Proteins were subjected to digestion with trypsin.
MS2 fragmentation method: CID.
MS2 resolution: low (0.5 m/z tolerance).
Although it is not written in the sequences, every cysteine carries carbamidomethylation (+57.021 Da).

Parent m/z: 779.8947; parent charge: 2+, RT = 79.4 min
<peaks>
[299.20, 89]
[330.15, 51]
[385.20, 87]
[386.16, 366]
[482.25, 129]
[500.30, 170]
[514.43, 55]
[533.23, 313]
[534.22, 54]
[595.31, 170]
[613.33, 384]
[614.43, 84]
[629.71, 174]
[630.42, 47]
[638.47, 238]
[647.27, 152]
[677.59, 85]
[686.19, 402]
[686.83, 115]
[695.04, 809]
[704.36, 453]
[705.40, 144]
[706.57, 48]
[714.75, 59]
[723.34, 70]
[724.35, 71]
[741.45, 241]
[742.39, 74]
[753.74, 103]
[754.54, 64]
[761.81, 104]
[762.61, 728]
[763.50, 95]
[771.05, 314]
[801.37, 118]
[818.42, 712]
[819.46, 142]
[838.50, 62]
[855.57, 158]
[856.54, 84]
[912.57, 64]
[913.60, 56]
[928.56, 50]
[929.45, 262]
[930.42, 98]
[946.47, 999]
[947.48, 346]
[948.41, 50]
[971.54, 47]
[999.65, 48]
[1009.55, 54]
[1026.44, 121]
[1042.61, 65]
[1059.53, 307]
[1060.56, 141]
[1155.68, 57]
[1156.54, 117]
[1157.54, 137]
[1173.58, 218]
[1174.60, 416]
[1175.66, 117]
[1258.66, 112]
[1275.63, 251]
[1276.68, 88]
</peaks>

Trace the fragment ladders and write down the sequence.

Precursor neutral mass is 1557.775 Da (m/z 779.8947, charge state 2+).

Reading the y ions from the C-terminus, with water plus a proton (19.018) as the start:
y ion 299.20: +280.18 = a gap (residues unknown)
y ion 386.16: +86.96 = S
y ion 533.23: +147.07 = F
y ion 647.27: +114.04 = N
y ion 704.36: +57.09 = G
y ion 818.42: +114.06 = N
y ion 946.47: +128.05 = K/Q
y ion 1059.53: +113.06 = L/I
y ion 1174.60: +115.07 = D
y ion 1275.63: +101.03 = T
Between the last y ion and the whole peptide (MH+): 283.15 = a gap that could be P + W

The b ladder begins at 1.007 (a proton) and is read from the N-terminus:
b ion 385.20: +384.19 = a gap (residues unknown)
b ion 500.30: +115.10 = D
b ion 613.33: +113.03 = L/I
b ion 741.45: +128.12 = K/Q
b ion 855.57: +114.12 = N
b ion 912.57: +57.00 = G
b ion 1026.44: +113.87 = N
b ion 1173.58: +147.14 = F
Beyond the last b ion, up to the whole peptide (MH+, less water): 367.19 = a gap (residues unknown)

Partial sequence: (283.15 Da)TDL(K/Q)NGNFS(280.18 Da). L is written for L/I.

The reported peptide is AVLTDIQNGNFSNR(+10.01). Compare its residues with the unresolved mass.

Gap 283.15 -> AVL (283.190)
Gap 280.18 -> NR(+10.01) (280.152)
Total: 1557.777 Da calculated, 1557.775 Da from the precursor.

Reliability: 0.99
Peaks accounted for:
* 299.20 = y2
* 386.16 = y3
* 533.23 = y4
* 647.27 = y5
* 704.36 = y6
* 818.42 = y7
* 946.47 = y8
* 1059.53 = y9
* 1174.60 = y10
* 1275.63 = y11
* 638.47 = y11^2
* 695.04 = y12^2
* 385.20 = b4
* 500.30 = b5
* 613.33 = b6
* 741.45 = b7
* 855.57 = b8
* 912.57 = b9
* 1026.44 = b10
* 1173.58 = b11
* 630.42 = y5-NH3
* 801.37 = y7-NH3
* 928.56 = y8-H2O
* 929.45 = y8-NH3
* 1042.61 = y9-NH3
* 1157.54 = y10-NH3
* 1258.66 = y11-NH3
* 482.25 = b5-H2O
* 595.31 = b6-H2O
* 723.34 = b7-H2O
* 724.35 = b7-NH3
* 838.50 = b8-NH3
* 1009.55 = b10-NH3
* 1155.68 = b11-H2O
* 1156.54 = b11-NH3 or y10-H2O
* 771.05 = precursor-H2O^2
* 534.22 = y4 isotope
* 614.43 = b6 isotope
* 705.40 = y6 isotope
* 742.39 = b7 isotope
* 819.46 = y7 isotope
* 856.54 = b8 isotope
* 930.42 = y8-NH3 isotope
* 947.48 = y8 isotope
* 1060.56 = y9 isotope
* 1175.66 = y10 isotope
* 1276.68 = y11 isotope